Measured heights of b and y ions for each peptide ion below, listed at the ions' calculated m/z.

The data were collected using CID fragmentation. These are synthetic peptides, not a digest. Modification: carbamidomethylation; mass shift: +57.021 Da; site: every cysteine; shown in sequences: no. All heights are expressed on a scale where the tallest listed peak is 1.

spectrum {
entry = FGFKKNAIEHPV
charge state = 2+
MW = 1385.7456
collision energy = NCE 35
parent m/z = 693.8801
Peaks
205.097; 0.005 "b2+"
215.139; 0.324 "y2+"
333.184; 0.006 "y6++"
352.166; 0.200 "b3+"
352.198; 0.200 "y3+"
390.206; 0.002 "y7++"
397.221; 0.007 "b7++"
454.253; 0.018 "y8++"
480.261; 0.081 "b4+"
481.241; 0.137 "y4+"
518.285; 0.150 "b9++"
518.301; 0.150 "y9++"
591.835; 0.161 "y10++"
594.325; 0.124 "y5+"
608.355; 0.148 "b5+"
620.346; 0.108 "y11++"
635.341; 0.423 "b11++"
665.362; 0.137 "y6+"
722.398; 0.041 "b6+"
779.405; 0.327 "y7+"
793.436; 0.103 "b7+"
906.520; 0.218 "b8+"
907.500; 0.514 "y8+"
1035.562; 0.376 "b9+"
1035.595; 0.376 "y9+"
1172.621; 1.000 "b10+"
1182.663; 0.008 "y10+"
1239.684; 0.001 "y11+"
}

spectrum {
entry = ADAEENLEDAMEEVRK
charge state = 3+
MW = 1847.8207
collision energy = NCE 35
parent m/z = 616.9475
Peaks
187.071; 0.025 "b2+"
201.645; 0.002 "y3++"
258.108; 0.029 "b3+"
266.166; 0.001 "y4++"
303.214; 0.002 "y2+"
387.151; 0.029 "b4+"
396.208; 0.003 "y6++"
402.282; 0.009 "y3+"
431.726; 0.017 "y7++"
489.240; 0.016 "y8++"
516.194; 0.021 "b5+"
531.325; 0.012 "y4+"
553.761; 0.088 "y9++"
610.303; 0.059 "y10++"
630.237; 0.003 "b6+"
660.367; 0.005 "y5+"
667.324; 0.264 "y11++"
731.846; 0.940 "y12++"
743.321; 0.007 "b7+"
791.408; 0.002 "y6+"
796.367; 0.453 "y13++"
831.886; 1.000 "y14++"
851.865; 0.010 "b15++"
862.445; 0.007 "y7+"
872.363; 0.009 "b8+"
889.399; 0.120 "y15++"
977.472; 0.001 "y8+"
987.390; 0.002 "b9+"
1058.427; 0.002 "b10+"
1189.468; 0.001 "b11+"
1219.599; 0.001 "y10+"
1546.621; 0.001 "b14+"
}

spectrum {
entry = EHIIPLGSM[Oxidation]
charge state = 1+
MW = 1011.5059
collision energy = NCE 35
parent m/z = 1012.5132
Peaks
310.107; 0.016 "y3+"
380.193; 0.059 "b3+"
423.191; 0.013 "y4+"
493.277; 0.074 "b4+"
520.244; 1.000 "y5+"
590.330; 0.019 "b5+"
633.328; 0.149 "y6+"
703.414; 0.059 "b6+"
746.412; 0.025 "y7+"
760.435; 0.051 "b7+"
847.467; 0.128 "b8+"
883.471; 0.016 "y8+"
}

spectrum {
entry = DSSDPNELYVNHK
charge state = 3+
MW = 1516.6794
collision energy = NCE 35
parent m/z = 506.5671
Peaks
147.113; 0.001 "y1+"
203.066; 0.068 "b2+"
249.145; 0.001 "y4++"
284.172; 0.001 "y2+"
290.098; 0.002 "b3+"
387.219; 0.034 "y6++"
398.215; 0.088 "y3+"
405.125; 0.021 "b4+"
451.740; 0.004 "y7++"
497.283; 0.733 "y4+"
508.762; 0.001 "y8++"
557.288; 0.414 "y9++"
614.801; 0.300 "y10++"
658.318; 1.000 "y11++"
660.346; 0.023 "y5+"
701.833; 0.016 "y12++"
745.263; 0.005 "b7+"
773.430; 0.002 "y6+"
858.348; 0.003 "b8+"
902.473; 0.001 "y7+"
1021.411; 0.001 "b9+"
}

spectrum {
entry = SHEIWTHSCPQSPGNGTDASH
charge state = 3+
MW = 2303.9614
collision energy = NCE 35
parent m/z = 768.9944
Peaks
225.098; 0.087 "b2+"
243.109; 0.033 "y2+"
294.125; 0.004 "y6++"
314.146; 0.040 "y3+"
327.156; 0.003 "b5++"
354.141; 0.167 "b3+"
428.183; 0.124 "y9++"
446.209; 0.034 "b7++"
467.225; 0.158 "b4+"
471.699; 0.040 "y10++"
489.725; 0.039 "b8++"
530.221; 0.016 "y5+"
569.740; 0.166 "b9++"
584.255; 0.630 "y12++"
587.242; 0.087 "y6+"
618.267; 0.082 "b10++"
653.304; 0.148 "b5+"
682.296; 0.419 "b11++"
701.285; 0.052 "y7+"
707.786; 0.151 "y14++"
725.812; 1.000 "b12++"
754.352; 0.153 "b6+"
758.306; 0.194 "y8+"
774.338; 0.015 "b13++"
826.840; 0.164 "y16++"
855.359; 0.794 "y9+"
888.381; 0.004 "b16++"
891.411; 0.067 "b7+"
919.879; 0.288 "y17++"
938.905; 0.016 "b17++"
942.391; 0.269 "y10+"
976.421; 0.479 "y18++"
978.443; 0.080 "b8+"
1138.474; 0.344 "b9+"
1167.503; 0.297 "y12+"
1235.526; 0.004 "b10+"
1327.533; 0.013 "y13+"
1363.585; 0.035 "b11+"
1414.565; 0.047 "y14+"
1450.617; 0.041 "b12+"
1551.624; 0.014 "y15+"
}

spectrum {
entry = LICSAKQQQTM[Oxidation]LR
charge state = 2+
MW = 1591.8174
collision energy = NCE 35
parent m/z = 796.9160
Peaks
227.175; 0.011 "b2+"
288.203; 0.048 "y2+"
387.206; 0.130 "b3+"
396.705; 0.003 "y6++"
435.238; 0.060 "y3+"
460.735; 0.006 "y7++"
465.247; 0.009 "b8++"
474.238; 0.026 "b4+"
524.782; 0.094 "y8++"
529.277; 0.025 "b9++"
536.286; 0.177 "y4+"
545.275; 0.121 "b5+"
560.301; 0.032 "y9++"
603.817; 0.096 "y10++"
653.318; 0.058 "b11++"
664.345; 0.187 "y5+"
673.370; 0.075 "b6+"
683.832; 1.000 "y11++"
709.860; 0.030 "b12++"
740.374; 0.136 "y12++"
792.403; 0.011 "y6+"
801.429; 0.037 "b7+"
920.462; 0.682 "y7+"
929.487; 0.100 "b8+"
1048.557; 0.363 "y8+"
1057.546; 0.092 "b9+"
1119.594; 0.170 "y9+"
1158.594; 0.042 "b10+"
1206.626; 0.168 "y10+"
1305.629; 0.044 "b11+"
1366.657; 0.077 "y11+"
1418.713; 0.065 "b12+"
}

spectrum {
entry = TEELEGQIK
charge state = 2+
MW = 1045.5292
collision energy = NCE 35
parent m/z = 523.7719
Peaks
147.113; 0.001 "y1+"
223.142; 0.001 "y4++"
231.098; 0.365 "b2+"
260.197; 0.032 "y2+"
287.663; 0.001 "y5++"
344.205; 0.004 "y6++"
360.140; 0.179 "b3+"
388.255; 0.014 "y3+"
408.727; 0.013 "y7++"
445.277; 0.295 "y4+"
473.224; 0.157 "b4+"
473.248; 0.157 "y8++"
574.320; 0.310 "y5+"
602.267; 0.122 "b5+"
659.288; 0.011 "b6+"
687.404; 0.309 "y6+"
787.347; 0.037 "b7+"
816.446; 1.000 "y7+"
900.431; 0.079 "b8+"
945.489; 0.008 "y8+"
}

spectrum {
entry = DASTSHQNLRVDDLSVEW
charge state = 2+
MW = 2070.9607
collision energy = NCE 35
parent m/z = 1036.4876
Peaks
334.140; 0.013 "y2+"
375.151; 0.001 "b4+"
433.208; 0.006 "y3+"
462.183; 0.003 "b5+"
477.717; 0.001 "b9++"
520.240; 0.013 "y4+"
555.768; 0.016 "b10++"
599.242; 0.039 "b6+"
605.302; 0.011 "b11++"
616.320; 0.012 "y10++"
633.324; 0.036 "y5+"
662.816; 0.085 "b12++"
720.329; 0.258 "b13++"
727.301; 0.074 "b7+"
737.370; 0.003 "y12++"
748.351; 0.013 "y6+"
776.871; 0.289 "b14++"
805.900; 0.072 "y13++"
820.387; 0.232 "b15++"
841.344; 0.086 "b8+"
849.416; 0.024 "y14++"
863.378; 0.016 "y7+"
869.921; 0.281 "b16++"
899.940; 0.033 "y15++"
934.443; 1.000 "b17++"
943.456; 0.130 "y16++"
954.428; 0.088 "b9+"
962.447; 0.015 "y8+"
978.974; 0.162 "y17++"
1110.529; 0.086 "b10+"
1118.548; 0.105 "y9+"
1209.597; 0.083 "b11+"
1231.632; 0.045 "y10+"
1324.624; 0.208 "b12+"
1345.675; 0.101 "y11+"
1439.651; 0.203 "b13+"
1473.733; 0.076 "y12+"
1552.735; 0.102 "b14+"
1610.792; 0.025 "y13+"
1639.767; 0.019 "b15+"
1697.824; 0.014 "y14+"
1738.835; 0.043 "b16+"
1798.872; 0.002 "y15+"
1867.878; 0.005 "b17+"
1885.904; 0.001 "y16+"
}

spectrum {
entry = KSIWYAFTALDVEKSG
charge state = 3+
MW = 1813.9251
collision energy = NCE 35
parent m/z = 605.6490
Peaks
216.134; 0.003 "b2+"
258.152; 0.017 "b4++"
260.142; 0.003 "y5++"
291.166; 0.060 "y3+"
329.218; 0.025 "b3+"
374.198; 0.109 "y7++"
375.203; 0.019 "b6++"
409.716; 0.017 "y8++"
420.209; 0.117 "y4+"
448.737; 0.013 "b7++"
460.240; 0.022 "y9++"
499.261; 0.080 "b8++"
515.298; 0.102 "b4+"
519.277; 0.127 "y5+"
534.779; 0.063 "b9++"
569.293; 0.122 "y11++"
591.321; 0.349 "b10++"
634.304; 0.360 "y6+"
648.835; 0.125 "b11++"
678.361; 0.031 "b5+"
698.369; 0.098 "b12++"
743.864; 0.011 "y13++"
747.388; 0.145 "y7+"
749.398; 0.071 "b6+"
762.890; 0.125 "b13++"
800.406; 0.017 "y14++"
818.425; 0.040 "y8+"
826.938; 1.000 "b14++"
843.922; 0.012 "y15++"
870.454; 0.291 "b15++"
896.466; 0.043 "b7+"
919.473; 0.015 "y9+"
997.514; 0.041 "b8+"
1066.542; 0.004 "y10+"
1068.551; 0.095 "b9+"
1137.579; 0.001 "y11+"
1181.635; 0.009 "b10+"
1296.662; 0.009 "b11+"
1300.642; 0.001 "y12+"
1395.731; 0.012 "b12+"
1524.773; 0.019 "b13+"
}

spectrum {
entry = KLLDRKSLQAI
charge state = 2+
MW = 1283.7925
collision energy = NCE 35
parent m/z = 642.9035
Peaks
203.139; 0.008 "y2+"
242.186; 0.070 "b2+"
330.208; 0.018 "y6++"
331.198; 0.051 "y3+"
355.270; 0.042 "b3+"
408.259; 0.047 "y7++"
421.266; 0.033 "b7++"
444.282; 0.041 "y4+"
470.297; 0.216 "b4+"
477.808; 0.085 "b8++"
522.314; 0.289 "y9++"
531.314; 0.032 "y5+"
541.838; 0.772 "b9++"
577.356; 1.000 "b10++"
578.856; 0.548 "y10++"
626.398; 0.394 "b5+"
659.409; 0.036 "y6+"
754.493; 0.191 "b6+"
815.510; 0.324 "y7+"
841.525; 0.093 "b7+"
930.537; 0.080 "y8+"
954.609; 0.192 "b8+"
1043.621; 0.124 "y9+"
1082.668; 0.017 "b9+"
1153.705; 0.006 "b10+"
1156.705; 0.063 "y10+"
}

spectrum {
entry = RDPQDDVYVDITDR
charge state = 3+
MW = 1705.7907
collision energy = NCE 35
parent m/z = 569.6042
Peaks
175.119; 0.019 "y1+"
185.098; 0.002 "b3++"
196.100; 0.001 "y3++"
249.127; 0.002 "b4++"
252.642; 0.004 "y4++"
272.135; 0.016 "b2+"
290.146; 0.153 "y2+"
306.640; 0.003 "b5++"
310.156; 0.010 "y5++"
359.690; 0.139 "y6++"
364.154; 0.051 "b6++"
369.188; 0.006 "b3+"
391.194; 0.332 "y3+"
413.688; 0.285 "b7++"
441.222; 0.367 "y7++"
490.756; 0.041 "y8++"
495.220; 0.358 "b8++"
497.247; 0.044 "b4+"
504.278; 0.188 "y4+"
544.754; 1.000 "b9++"
548.269; 0.031 "y9++"
602.267; 0.270 "b10++"
605.783; 0.002 "y10++"
612.274; 0.016 "b5+"
619.305; 0.714 "y5+"
658.810; 0.403 "b11++"
709.333; 0.388 "b12++"
718.339; 0.347 "y12++"
718.373; 0.347 "y6+"
727.301; 0.167 "b6+"
766.847; 0.034 "b13++"
775.852; 0.001 "y13++"
826.369; 0.343 "b7+"
881.436; 0.292 "y7+"
980.505; 0.008 "y8+"
989.432; 0.150 "b8+"
1088.501; 0.008 "b9+"
1095.532; 0.002 "y9+"
1203.528; 0.025 "b10+"
1210.559; 0.001 "y10+"
}

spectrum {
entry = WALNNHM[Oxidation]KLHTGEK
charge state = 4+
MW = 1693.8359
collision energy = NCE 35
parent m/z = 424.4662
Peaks
147.113; 0.031 "y1+"
167.092; 0.002 "y3++"
217.616; 0.024 "y4++"
258.124; 0.061 "b2+"
276.155; 0.005 "y2+"
286.145; 0.006 "y5++"
320.504; 0.007 "y8+++"
333.177; 0.017 "y3+"
337.832; 0.001 "b8+++"
342.687; 0.010 "y6++"
366.190; 0.035 "y9+++"
368.680; 0.001 "b6++"
371.208; 0.006 "b3+"
404.205; 0.661 "y10+++"
406.735; 0.043 "y7++"
434.225; 0.046 "y4+"
442.198; 0.087 "b7++"
442.219; 0.087 "y11+++"
454.896; 0.005 "b11+++"
473.903; 0.104 "b12+++"
479.914; 0.809 "y12+++"
480.253; 0.809 "y8++"
485.251; 0.017 "b4+"
503.593; 1.000 "y13+++"
516.917; 0.527 "b13+++"
548.782; 0.023 "y9++"
562.787; 0.002 "b9++"
571.283; 0.015 "y5+"
599.294; 0.008 "b5+"
605.803; 0.003 "y10++"
631.317; 0.014 "b10++"
662.825; 0.029 "y11++"
681.840; 0.015 "b11++"
684.367; 0.003 "y6+"
754.886; 0.001 "y13++"
}

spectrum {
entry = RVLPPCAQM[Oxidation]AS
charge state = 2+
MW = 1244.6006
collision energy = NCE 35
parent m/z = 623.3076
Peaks
177.087; 0.001 "y2+"
256.177; 0.027 "b2+"
282.187; 0.002 "b5++"
324.122; 0.017 "y3+"
362.202; 0.003 "b6++"
369.261; 0.805 "b3+"
452.181; 0.033 "y4+"
461.750; 0.009 "b8++"
466.314; 0.024 "b4+"
523.218; 0.027 "y5+"
535.268; 0.213 "b9++"
563.366; 0.013 "b5+"
570.786; 0.544 "b10++"
683.249; 0.002 "y6+"
723.397; 0.028 "b6+"
780.302; 0.016 "y7+"
794.434; 0.056 "b7+"
877.354; 1.000 "y8+"
922.493; 0.030 "b8+"
990.438; 0.021 "y9+"
1069.528; 0.010 "b9+"
1089.507; 0.002 "y10+"
1140.565; 0.001 "b10+"
}

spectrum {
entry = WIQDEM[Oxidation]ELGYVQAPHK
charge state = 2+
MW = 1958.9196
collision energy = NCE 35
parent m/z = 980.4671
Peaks
284.172; 0.009 "y2+"
300.171; 0.034 "b2+"
381.224; 0.161 "y3+"
428.229; 0.038 "b3+"
450.240; 0.030 "y8++"
452.262; 0.036 "y4+"
543.256; 0.051 "b4+"
571.304; 0.032 "y10++"
580.320; 0.086 "y5+"
672.299; 0.070 "b5+"
679.389; 0.258 "y6+"
709.343; 0.019 "y12++"
766.856; 0.055 "y13++"
819.334; 0.029 "b6+"
830.885; 0.131 "y14++"
842.452; 0.145 "y7+"
887.427; 0.042 "y15++"
899.473; 0.404 "y8+"
907.414; 0.083 "b15++"
948.377; 1.000 "b7+"
1012.557; 0.107 "y9+"
1061.461; 0.106 "b8+"
1118.482; 0.011 "b9+"
1141.600; 0.074 "y10+"
1281.546; 0.064 "b10+"
1288.635; 0.146 "y11+"
1380.614; 0.071 "b11+"
1417.678; 0.091 "y12+"
1508.673; 0.042 "b12+"
1532.705; 0.163 "y13+"
1579.710; 0.118 "b13+"
1660.764; 0.039 "y14+"
1813.821; 0.006 "b15+"
}